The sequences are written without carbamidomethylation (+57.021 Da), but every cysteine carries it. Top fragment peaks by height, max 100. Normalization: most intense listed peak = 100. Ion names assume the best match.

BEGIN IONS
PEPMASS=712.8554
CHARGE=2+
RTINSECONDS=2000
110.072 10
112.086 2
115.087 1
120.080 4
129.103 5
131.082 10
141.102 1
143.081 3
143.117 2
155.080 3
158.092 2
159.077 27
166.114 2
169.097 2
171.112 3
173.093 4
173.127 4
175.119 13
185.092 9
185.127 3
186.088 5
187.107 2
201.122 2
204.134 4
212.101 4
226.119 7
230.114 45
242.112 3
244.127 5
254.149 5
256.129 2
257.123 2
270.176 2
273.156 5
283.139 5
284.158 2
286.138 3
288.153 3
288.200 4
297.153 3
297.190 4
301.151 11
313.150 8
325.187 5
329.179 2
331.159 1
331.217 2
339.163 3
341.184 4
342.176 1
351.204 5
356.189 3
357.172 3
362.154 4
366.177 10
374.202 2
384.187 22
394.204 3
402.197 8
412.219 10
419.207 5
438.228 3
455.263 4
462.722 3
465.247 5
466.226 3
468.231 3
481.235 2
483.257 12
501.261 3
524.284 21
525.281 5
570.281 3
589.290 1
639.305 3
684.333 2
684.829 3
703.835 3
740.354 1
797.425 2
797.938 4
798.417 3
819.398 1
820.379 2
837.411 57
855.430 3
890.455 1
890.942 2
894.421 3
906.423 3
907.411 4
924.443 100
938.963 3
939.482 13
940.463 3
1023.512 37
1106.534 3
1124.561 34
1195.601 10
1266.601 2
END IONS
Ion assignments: 175.12 [y1], 524.28 [y4], 639.31 [y5], 740.35 [y6], 837.41 [y7], 419.21 [y7 2+], 924.44 [y8], 462.72 [y8 2+], 1023.51 [y9], 1124.56 [y10], 1195.60 [y11], 159.08 [b2], 230.11 [b3], 301.15 [b4], 402.20 [b5], 158.09 [y1-NH3], 819.40 [y7-H2O], 820.38 [y7-NH3], 907.41 [y8-NH3], 212.10 [b3-H2O], 283.14 [b4-H2O], 384.19 [b5-H2O], 483.26 [b6-H2O], 131.08 [a2], 273.16 [a4], 374.20 [a5], 115.09 [int AA-CO], 143.08 [int AA], 155.08 [int AT-H2O], 169.10 [int VS-H2O], 173.09 [int AT], 173.13 [int TV-CO], 185.09 [int SP], 187.11 [int VS], 201.12 [int TV], 226.12 [int AAT-H2O], 244.13 [int AAT], 284.16 [int VSP], 286.14 [int SPT], 112.09 [immonium R-NH3], 120.08 [immonium F]
Match: SAAATVSPTDTFTR
Confidence: almost certain
Modifications: none | Cleavages seen: 10 of 13 | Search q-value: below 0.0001 | Protein match: Zinc-binding oxidoreductase (FRAAL1683, Q0RQ40) | Protein's organism: Frankia alni | Neutral mass: 1423.696 Da | Residues the ladder does not order: S1-A2, T11-T13

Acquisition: Material from Frankia alni ACN14a was analysed. Sample details: strain: ACN14a. Peptides were produced with trypsin as the protease. The instrument was Q Exactive.